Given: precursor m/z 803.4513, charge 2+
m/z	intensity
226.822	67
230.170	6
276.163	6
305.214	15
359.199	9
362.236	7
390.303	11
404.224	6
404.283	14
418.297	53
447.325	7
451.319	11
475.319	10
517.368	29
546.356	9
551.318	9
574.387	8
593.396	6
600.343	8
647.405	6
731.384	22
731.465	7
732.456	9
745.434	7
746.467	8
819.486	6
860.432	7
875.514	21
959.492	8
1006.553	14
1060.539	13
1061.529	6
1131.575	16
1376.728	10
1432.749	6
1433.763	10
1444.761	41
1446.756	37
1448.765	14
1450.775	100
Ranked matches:
1. (+304.21)-GLATVEMPVATGR - secure
Modified residues: a TMTpro tag on the N-terminus
Precursor error: -0.0 ppm
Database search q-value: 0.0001
Interpreted peaks:
305.214 → intact tag
362.236 → b1
404.224 → y4
447.325 → a2
475.319 → b2
546.356 → b3
600.343 → y6
647.405 → b4
731.384 → y7
746.467 → b5
860.432 → y8
875.514 → b6
959.492 → y9
1006.553 → b7
1060.539 → y10
1131.575 → y11

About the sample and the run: The digestion used trypsin. The peptides were measured on Orbitrap Fusion Lumos.